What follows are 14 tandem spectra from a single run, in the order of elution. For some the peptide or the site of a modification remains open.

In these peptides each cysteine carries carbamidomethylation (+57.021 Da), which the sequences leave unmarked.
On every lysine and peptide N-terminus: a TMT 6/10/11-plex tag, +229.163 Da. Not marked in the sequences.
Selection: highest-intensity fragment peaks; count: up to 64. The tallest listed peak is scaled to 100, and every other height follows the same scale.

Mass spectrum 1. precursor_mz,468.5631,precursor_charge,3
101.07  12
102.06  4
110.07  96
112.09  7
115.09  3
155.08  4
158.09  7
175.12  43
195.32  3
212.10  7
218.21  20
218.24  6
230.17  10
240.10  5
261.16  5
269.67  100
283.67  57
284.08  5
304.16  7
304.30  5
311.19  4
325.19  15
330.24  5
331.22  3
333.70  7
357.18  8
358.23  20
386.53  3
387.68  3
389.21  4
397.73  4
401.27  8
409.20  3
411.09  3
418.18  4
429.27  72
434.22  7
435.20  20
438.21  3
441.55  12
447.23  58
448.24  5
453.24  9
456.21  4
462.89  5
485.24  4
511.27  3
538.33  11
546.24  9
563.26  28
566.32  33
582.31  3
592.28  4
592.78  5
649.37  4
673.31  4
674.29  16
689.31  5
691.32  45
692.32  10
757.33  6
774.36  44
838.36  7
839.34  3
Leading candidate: QAHM[+15.9949]QQMER - 99%
Identified fragments:
* 101.07 = immonium Q
* 102.06 = immonium E
* 110.07 = immonium H
* 112.09 = immonium R-NH3
* 158.09 = y1-NH3
* 175.12 = y1
* 230.17 = cleaved tag
* 283.67 = b3(2+)
* 304.16 = y2
* 330.24 = a1
* 357.18 = b4(2+)
* 358.23 = b1
* 401.27 = a2
* 418.18 = y3-NH3
* 429.27 = b2
* 435.20 = y3
* 447.23 = precursor-CH4SO(3+)
* 462.89 = precursor-NH3(3+)
* 485.24 = b6(2+)
* 538.33 = a3
* 546.24 = y4-NH3
* 563.26 = y4
* 566.32 = b3
* 649.37 = b4-CH4SO
* 673.31 = y5-H2O
* 674.29 = y5-NH3
* 691.32 = y5
* 774.36 = y6-CH4SO
* 838.36 = y6

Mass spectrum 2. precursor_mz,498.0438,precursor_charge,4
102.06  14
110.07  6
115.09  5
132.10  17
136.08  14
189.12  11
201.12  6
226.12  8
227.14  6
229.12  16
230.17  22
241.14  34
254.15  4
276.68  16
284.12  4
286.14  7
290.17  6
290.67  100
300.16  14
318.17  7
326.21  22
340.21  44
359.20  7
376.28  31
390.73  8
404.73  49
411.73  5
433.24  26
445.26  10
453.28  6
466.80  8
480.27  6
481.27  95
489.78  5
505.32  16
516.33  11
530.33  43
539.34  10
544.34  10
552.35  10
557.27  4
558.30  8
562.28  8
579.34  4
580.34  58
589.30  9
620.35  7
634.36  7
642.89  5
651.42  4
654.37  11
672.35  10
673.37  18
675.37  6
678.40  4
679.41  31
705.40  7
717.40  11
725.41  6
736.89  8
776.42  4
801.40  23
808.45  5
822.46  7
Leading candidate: TEELKPQAEEK - 90%
Identified fragments:
* 102.06 = immonium E
* 230.17 = cleaved tag
* 376.28 = y1
* 505.32 = y2
* 530.33 = b5(2+)
* 589.30 = b3
* 634.36 = y3
* 642.89 = b7(2+)
* 678.40 = b8(2+)
* 705.40 = y4

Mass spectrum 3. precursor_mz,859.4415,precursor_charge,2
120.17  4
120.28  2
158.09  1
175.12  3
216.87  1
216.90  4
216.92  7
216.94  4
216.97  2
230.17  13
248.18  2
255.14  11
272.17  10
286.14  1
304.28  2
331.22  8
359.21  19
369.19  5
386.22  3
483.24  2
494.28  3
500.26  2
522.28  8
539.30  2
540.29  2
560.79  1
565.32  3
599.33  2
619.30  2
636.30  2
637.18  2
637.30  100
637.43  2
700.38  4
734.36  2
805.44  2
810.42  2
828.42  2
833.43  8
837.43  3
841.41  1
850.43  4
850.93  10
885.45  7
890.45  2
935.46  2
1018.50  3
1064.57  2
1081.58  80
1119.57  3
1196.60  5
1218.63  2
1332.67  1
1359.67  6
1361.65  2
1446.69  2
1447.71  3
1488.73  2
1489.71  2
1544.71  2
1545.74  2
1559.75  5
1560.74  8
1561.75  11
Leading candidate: EYDPVGQTVNNPR - 99%
Identified fragments:
* 158.09 = y1-NH3
* 175.12 = y1
* 230.17 = cleaved tag
* 255.14 = y2-NH3
* 272.17 = y2
* 331.22 = a1
* 359.21 = b1
* 369.19 = y3-NH3
* 386.22 = y3
* 483.24 = y4-NH3
* 494.28 = a2
* 500.26 = y4
* 522.28 = b2
* 599.33 = y5
* 619.30 = b3-H2O
* 637.30 = b3
* 700.38 = y6
* 734.36 = b4
* 805.44 = a5
* 810.42 = y7-H2O
* 833.43 = b5
* 850.43 = precursor-H2O(2+)
* 850.93 = precursor-NH3(2+)
* 885.45 = y8
* 890.45 = b6
* 1018.50 = b7
* 1064.57 = y10-NH3
* 1081.58 = y10
* 1119.57 = b8
* 1196.60 = y11
* 1218.63 = b9
* 1332.67 = b10
* 1359.67 = y12
* 1446.69 = b11

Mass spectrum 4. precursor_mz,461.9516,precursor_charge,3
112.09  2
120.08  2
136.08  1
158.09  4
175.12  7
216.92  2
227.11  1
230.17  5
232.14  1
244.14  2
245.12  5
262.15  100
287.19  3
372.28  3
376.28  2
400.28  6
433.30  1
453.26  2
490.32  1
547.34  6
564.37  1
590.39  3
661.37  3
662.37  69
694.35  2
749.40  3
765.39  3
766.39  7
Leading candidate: HVDSIINK - 70% / IGPGRTRLER - 10% / other - 20%
The evidence is split between these peptides.
Identified fragments (best match):
* 230.17 = cleaved tag
* 376.28 = y1
* 490.32 = y2

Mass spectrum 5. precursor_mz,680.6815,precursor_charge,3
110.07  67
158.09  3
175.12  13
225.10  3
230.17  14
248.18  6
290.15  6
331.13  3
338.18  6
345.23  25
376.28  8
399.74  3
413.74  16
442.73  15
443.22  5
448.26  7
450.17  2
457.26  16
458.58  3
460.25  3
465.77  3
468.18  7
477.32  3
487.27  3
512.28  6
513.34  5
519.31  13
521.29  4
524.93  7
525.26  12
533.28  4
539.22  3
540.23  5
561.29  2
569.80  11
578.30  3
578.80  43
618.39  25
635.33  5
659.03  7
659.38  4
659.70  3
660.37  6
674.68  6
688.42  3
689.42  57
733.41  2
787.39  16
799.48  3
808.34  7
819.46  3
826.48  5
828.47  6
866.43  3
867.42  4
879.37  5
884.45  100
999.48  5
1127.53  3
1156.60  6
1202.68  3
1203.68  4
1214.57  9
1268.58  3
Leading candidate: FAAVAHSQDPPTEDGLR - 99%
Identified fragments:
* 110.07 = immonium H
* 158.09 = y1-NH3
* 175.12 = y1
* 225.10 = internal-HS
* 230.17 = cleaved tag
* 331.13 = internal-SQD
* 345.23 = y3
* 413.74 = b6(2+)
* 442.73 = y8(2+)
* 443.22 = y4-NH3
* 448.26 = b7-H2O(2+)
* 457.26 = b7(2+)
* 460.25 = y4
* 468.18 = internal-HSQD
* 512.28 = b8-H2O(2+)
* 519.31 = b3
* 521.29 = b8(2+)
* 540.23 = internal-PPTED
* 569.80 = b9-H2O(2+)
* 578.80 = b9(2+)
* 618.39 = b4
* 674.68 = precursor-H2O(3+)
* 689.42 = b5
* 787.39 = y7
* 826.48 = b6
* 866.43 = y8-H2O
* 867.42 = y8-NH3
* 884.45 = y8
* 999.48 = y9
* 1127.53 = y10
* 1156.60 = b9
* 1214.57 = y11

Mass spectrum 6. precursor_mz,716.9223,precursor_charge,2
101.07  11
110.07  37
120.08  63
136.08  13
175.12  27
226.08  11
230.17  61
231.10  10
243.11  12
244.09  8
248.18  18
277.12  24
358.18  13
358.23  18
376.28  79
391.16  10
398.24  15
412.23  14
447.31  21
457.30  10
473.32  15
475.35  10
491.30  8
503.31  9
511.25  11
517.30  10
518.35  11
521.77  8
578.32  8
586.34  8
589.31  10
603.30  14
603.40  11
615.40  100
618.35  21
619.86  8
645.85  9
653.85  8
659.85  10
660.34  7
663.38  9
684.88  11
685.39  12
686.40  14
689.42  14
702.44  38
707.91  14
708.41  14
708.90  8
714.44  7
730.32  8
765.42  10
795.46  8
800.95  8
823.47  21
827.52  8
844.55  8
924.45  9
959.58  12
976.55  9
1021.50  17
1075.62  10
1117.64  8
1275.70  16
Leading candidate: QVSVALSSGSIR - 90%
Identified fragments:
* 101.07 = immonium Q
* 175.12 = y1
* 230.17 = cleaved tag
* 358.23 = b1
* 457.30 = b2
* 707.91 = precursor-H2O(2+)
* 708.41 = precursor-NH3(2+)
* 714.44 = b5
* 827.52 = b6
* 976.55 = y10
* 1075.62 = y11

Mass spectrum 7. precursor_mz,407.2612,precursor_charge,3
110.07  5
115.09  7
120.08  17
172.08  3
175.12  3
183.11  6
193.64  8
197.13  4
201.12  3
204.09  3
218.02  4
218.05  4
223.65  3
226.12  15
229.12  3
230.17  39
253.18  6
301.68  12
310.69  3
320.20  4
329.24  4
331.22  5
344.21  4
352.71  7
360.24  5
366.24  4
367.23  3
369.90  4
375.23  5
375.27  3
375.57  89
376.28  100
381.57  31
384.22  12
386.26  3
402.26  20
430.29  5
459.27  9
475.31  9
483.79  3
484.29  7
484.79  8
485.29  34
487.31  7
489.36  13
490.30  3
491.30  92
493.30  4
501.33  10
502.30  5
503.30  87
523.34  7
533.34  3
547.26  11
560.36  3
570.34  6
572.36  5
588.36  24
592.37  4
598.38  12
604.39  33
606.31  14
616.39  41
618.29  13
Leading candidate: TATILDK - 95%
Identified fragments:
* 201.12 = internal-LD-CO
* 229.12 = internal-LD
* 230.17 = cleaved tag
* 331.22 = b1
* 376.28 = y1
* 402.26 = b2
* 475.31 = a3
* 485.29 = b3-H2O
* 491.30 = y2
* 503.30 = b3
* 598.38 = b4-H2O
* 604.39 = y3
* 616.39 = b4

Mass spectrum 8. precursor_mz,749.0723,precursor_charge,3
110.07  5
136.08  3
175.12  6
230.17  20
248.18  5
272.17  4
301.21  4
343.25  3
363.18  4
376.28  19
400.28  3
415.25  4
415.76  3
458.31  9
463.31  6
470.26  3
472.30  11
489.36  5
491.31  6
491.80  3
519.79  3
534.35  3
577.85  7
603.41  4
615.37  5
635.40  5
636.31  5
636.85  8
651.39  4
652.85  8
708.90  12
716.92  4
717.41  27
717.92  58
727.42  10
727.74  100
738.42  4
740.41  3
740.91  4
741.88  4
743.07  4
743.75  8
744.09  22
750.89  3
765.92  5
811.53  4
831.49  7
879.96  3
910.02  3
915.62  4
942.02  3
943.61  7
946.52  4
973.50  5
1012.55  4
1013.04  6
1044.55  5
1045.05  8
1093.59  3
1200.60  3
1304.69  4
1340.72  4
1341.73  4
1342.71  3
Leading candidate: AVSGAPLRPGTVLGTM[+15.9949]EMGR - 90%
Identified fragments:
* 175.12 = y1
* 230.17 = cleaved tag
* 301.21 = b1
* 363.18 = y3
* 400.28 = b2
* 491.31 = b8(2+)
* 615.37 = b5
* 727.74 = precursor-CH4SO(3+)
* 743.07 = precursor-H2O(3+)
* 879.96 = y17(2+)
* 942.02 = b17(2+)
* 1200.60 = y12-CH4SO
Probable second peptide in the scan: KGEGLPNFDNNNIK/3 at m/z 749.76, with y1 376.28, y2 489.36, y5 831.49, b5 943.61, y6 946.52, y7 1093.59, y9 1304.69

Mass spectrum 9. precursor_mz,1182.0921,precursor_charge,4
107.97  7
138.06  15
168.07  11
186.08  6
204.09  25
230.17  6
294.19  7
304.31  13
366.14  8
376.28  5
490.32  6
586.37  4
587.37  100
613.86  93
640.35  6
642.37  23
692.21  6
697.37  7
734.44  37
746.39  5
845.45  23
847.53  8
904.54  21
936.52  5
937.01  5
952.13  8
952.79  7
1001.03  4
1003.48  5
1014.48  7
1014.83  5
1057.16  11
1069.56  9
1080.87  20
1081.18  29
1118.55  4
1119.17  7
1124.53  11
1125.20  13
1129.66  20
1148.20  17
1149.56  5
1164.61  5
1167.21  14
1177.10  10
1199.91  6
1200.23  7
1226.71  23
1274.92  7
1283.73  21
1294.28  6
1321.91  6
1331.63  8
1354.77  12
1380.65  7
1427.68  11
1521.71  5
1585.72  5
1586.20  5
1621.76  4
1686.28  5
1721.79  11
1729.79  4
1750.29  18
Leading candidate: TGASEAVPSEGKGELEHSQQEEDGEEAMAGPPQGLFPGGK - 90%
Identified fragments:
* 230.17 = cleaved tag
* 294.19 = y4(2+)
* 376.28 = y1
* 490.32 = y3
* 587.37 = y4
* 613.86 = y10(2+)
* 640.35 = internal-PPQGLF
* 642.37 = y11(2+)
* 734.44 = y5
* 746.39 = b6
* 845.45 = b7
* 847.53 = y6
* 904.54 = y7
* 936.52 = b15(2+)
* 952.13 = b23(3+)
* 1001.03 = b16(2+)
* 1057.16 = b26(3+)
* 1069.56 = b17(2+)
* 1124.53 = b28(3+)
* 1129.66 = y9
* 1148.20 = b29(3+)
* 1167.21 = b30(3+)
* 1177.10 = b19(2+)
* 1226.71 = y10
* 1283.73 = y11
* 1294.28 = y33(3+)
* 1354.77 = y12
* 1427.68 = b23(2+)
* 1686.28 = b28(2+)
* 1721.79 = b29(2+)
* 1750.29 = b30(2+)

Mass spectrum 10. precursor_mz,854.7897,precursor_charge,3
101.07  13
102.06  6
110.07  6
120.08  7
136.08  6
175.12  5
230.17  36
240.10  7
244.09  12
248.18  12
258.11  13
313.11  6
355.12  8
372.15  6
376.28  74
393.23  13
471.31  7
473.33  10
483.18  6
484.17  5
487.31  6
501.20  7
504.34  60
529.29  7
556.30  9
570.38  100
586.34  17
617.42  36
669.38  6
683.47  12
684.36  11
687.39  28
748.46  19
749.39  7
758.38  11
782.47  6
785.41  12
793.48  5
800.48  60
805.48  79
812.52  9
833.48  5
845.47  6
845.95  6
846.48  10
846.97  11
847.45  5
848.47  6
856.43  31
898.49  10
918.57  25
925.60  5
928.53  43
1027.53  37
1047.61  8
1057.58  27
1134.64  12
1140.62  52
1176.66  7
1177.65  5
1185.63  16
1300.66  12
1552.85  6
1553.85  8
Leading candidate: QIDTIQEQDQSEIGMLQK - 99%
Identified fragments:
* 101.07 = immonium Q
* 102.06 = immonium E
* 230.17 = cleaved tag
* 240.10 = internal-QE-H2O
* 244.09 = internal-QD
* 258.11 = internal-QE
* 372.15 = internal-QDQ
* 376.28 = y1
* 471.31 = b2
* 487.31 = y2-NH3
* 501.20 = internal-QEQD
* 504.34 = y2
* 586.34 = b3
* 617.42 = y3
* 669.38 = b4-H2O
* 687.39 = b4
* 748.46 = y4
* 782.47 = b5-H2O
* 800.48 = b5
* 805.48 = y5
* 918.57 = y6
* 928.53 = b6
* 1047.61 = y7
* 1057.58 = b7
* 1134.64 = y8
* 1185.63 = b8
* 1300.66 = b9
Probable second peptide in the scan: YYQTIEIPPK/2 at m/z 855.50, with y2 473.33, b2 556.30, y3 570.38, b3 684.36, b4 785.41, b5 898.49, y6 925.60, b6 1027.53, b7 1140.62

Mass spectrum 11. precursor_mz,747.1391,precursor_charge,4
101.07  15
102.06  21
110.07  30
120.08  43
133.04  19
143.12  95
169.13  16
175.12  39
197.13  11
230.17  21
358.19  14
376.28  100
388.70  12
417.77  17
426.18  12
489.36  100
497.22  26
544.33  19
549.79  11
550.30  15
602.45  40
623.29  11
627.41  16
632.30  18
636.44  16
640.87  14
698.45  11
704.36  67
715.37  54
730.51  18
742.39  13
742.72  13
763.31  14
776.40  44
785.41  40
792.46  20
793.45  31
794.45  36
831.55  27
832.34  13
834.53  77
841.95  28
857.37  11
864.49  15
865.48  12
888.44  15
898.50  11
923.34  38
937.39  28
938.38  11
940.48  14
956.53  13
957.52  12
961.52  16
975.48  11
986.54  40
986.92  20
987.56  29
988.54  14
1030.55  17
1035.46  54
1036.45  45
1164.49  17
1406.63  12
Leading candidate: FKYPNTACELLTCDVPQISDR - 90%
Identified fragments:
* 101.07 = immonium Q
* 102.06 = immonium E
* 120.08 = immonium F
* 133.04 = immonium C(cam)
* 175.12 = y1
* 230.17 = cleaved tag
* 358.19 = y6(2+)
* 640.87 = b7(2+)
* 715.37 = y6
* 776.40 = b9-H2O(2+)
* 785.41 = b9(2+)
* 841.95 = b10(2+)
* 898.50 = b11(2+)
Probable second peptide in the scan: DCEECIQLEPTFIK/3 at m/z 747.39, with y1 376.28, y2 489.36, b4 763.31, y5 834.53, b5 923.34, b7 1164.49

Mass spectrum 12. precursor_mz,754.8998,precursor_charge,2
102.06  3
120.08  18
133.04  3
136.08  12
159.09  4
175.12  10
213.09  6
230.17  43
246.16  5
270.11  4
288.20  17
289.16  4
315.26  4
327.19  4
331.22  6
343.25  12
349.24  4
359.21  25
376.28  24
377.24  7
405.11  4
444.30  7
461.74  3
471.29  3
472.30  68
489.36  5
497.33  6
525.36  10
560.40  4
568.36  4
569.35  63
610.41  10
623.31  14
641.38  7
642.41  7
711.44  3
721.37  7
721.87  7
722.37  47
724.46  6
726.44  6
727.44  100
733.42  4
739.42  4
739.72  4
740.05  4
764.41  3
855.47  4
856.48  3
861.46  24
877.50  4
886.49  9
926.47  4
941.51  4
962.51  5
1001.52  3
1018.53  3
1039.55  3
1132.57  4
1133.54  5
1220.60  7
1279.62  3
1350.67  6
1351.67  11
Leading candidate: FMDFSFEK - 90%
Identified fragments:
* 102.06 = immonium E
* 120.08 = immonium F
* 230.17 = cleaved tag
* 349.24 = a1
* 376.28 = y1
* 377.24 = b1
* 623.31 = b3
* 739.42 = y4
* 886.49 = y5
* 1001.52 = y6
* 1132.57 = y7
* 1133.54 = b7

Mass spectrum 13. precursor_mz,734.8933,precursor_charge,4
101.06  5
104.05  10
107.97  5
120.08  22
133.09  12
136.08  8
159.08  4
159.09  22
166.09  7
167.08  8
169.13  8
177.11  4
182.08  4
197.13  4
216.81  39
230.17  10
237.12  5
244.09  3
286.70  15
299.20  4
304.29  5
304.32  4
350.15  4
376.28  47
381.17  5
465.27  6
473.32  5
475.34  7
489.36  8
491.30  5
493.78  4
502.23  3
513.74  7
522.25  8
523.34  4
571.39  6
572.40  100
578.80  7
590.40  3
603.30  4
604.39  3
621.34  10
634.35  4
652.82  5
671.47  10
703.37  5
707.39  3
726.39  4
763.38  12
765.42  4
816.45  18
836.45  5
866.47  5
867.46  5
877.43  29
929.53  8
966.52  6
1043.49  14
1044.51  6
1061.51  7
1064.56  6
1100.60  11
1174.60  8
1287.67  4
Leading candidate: QFEENPSIISDLTGTSMWVPVK - 90%
Identified fragments:
* 104.05 = immonium M
* 120.08 = immonium F
* 159.08 = internal-TG
* 159.09 = immonium W
* 169.13 = internal-VP-CO
* 197.13 = internal-VP
* 230.17 = cleaved tag
* 244.09 = internal-EN
* 286.70 = y3(2+)
* 376.28 = y1
* 475.34 = y2
* 572.40 = y3
* 634.35 = b3
* 671.47 = y4
* 763.38 = b4
* 816.45 = y13-H2O(2+)
* 877.43 = b5
* 929.53 = y15-H2O(2+)
* 1043.49 = b7-H2O
* 1061.51 = b7
* 1174.60 = b8
* 1287.67 = b9

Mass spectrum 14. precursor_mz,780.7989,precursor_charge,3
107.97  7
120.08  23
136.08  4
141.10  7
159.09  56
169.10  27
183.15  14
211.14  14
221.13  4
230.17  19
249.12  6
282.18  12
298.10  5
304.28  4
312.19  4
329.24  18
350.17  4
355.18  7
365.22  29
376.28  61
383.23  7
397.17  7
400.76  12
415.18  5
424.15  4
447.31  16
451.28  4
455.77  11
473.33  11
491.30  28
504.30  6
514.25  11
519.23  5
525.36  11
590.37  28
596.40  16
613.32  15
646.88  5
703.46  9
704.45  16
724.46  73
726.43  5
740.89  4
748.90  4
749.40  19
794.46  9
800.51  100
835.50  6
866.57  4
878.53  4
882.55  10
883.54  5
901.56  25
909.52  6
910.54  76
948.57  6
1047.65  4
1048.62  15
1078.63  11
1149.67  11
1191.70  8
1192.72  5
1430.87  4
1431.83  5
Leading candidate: VPVAQWPALTFTPLVDK - 99%
Identified fragments:
* 120.08 = immonium F
* 141.10 = internal-PA-CO
* 159.09 = immonium W
* 169.10 = internal-PA
* 183.15 = internal-PL-CO
* 211.14 = internal-PL
* 221.13 = internal-TF-CO
* 230.17 = cleaved tag
* 249.12 = internal-TF
* 282.18 = internal-PAL
* 312.19 = internal-TPL
* 329.24 = b1
* 350.17 = internal-TFT
* 355.18 = internal-WPA
* 376.28 = y1
* 383.23 = internal-PALT
* 400.76 = y5(2+)
* 451.28 = y6(2+)
* 491.30 = y2
* 525.36 = b3
* 590.37 = y3
* 596.40 = b4
* 703.46 = y4
* 724.46 = b5
* 800.51 = y5
* 883.54 = y6-H2O
* 901.56 = y6
* 910.54 = b6
* 1048.62 = y7
* 1078.63 = b8
* 1149.67 = y8

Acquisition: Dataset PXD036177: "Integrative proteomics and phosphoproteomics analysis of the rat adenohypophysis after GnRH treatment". The biological material was derived from Rattus norvegicus. Sample details: material: adenohypophysis; multiplexed conditions: negative control and GnRH (gonadorelin) treated. The proteins had been digested by trypsin. Which instrument and fragmentation? Q Exactive HF and HCD.